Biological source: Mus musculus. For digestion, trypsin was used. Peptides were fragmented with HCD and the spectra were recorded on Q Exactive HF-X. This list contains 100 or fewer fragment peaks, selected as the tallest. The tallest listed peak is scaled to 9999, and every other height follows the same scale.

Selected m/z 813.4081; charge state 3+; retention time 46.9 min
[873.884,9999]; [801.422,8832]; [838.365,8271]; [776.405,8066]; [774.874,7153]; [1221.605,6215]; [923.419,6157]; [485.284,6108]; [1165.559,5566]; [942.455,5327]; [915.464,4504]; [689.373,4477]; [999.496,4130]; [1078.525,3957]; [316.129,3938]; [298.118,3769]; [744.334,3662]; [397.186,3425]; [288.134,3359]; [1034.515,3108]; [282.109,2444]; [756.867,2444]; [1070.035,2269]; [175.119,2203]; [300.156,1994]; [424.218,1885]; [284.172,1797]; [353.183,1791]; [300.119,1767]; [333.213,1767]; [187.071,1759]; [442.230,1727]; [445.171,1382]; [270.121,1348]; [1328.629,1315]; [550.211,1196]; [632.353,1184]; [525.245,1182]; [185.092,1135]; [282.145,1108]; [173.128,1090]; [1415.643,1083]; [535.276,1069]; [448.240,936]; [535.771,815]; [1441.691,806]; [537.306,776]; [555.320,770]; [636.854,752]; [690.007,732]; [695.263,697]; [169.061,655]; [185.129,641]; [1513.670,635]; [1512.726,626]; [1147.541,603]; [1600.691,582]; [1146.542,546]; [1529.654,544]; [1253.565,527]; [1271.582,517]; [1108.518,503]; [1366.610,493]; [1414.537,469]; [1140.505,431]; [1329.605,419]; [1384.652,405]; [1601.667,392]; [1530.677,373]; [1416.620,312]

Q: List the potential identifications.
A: EGLAALAYHAGLSDSARDEVQHK
Reliability: almost certain, 99%

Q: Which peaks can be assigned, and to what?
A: 169.061: b2-18, 187.071: b2, 282.145: b3-18, 284.172: y2, 300.156: b3, 353.183: b4-18, 424.218: b5-18, 442.230: b5, 535.276: y9(2+), 537.306: b6-18, 555.320: b6, 756.867: y14(2+), 942.455: y17(2+), 1034.515: y19(2+), 1070.035: y20(2+), 1146.542: b22(2+), 1253.565: y11-18, 1271.582: y11, 1441.691: y13, 1512.726: y14

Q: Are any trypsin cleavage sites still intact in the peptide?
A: 1 missed, following R17.

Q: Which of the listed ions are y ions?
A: y2, y9, y11, y13, y14, y17, y19 and y20.

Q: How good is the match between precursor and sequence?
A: The deviation from the calculated m/z of 813.4068 is +1.6 ppm.

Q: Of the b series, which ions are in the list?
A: b2, b3, b5, b6 and b22.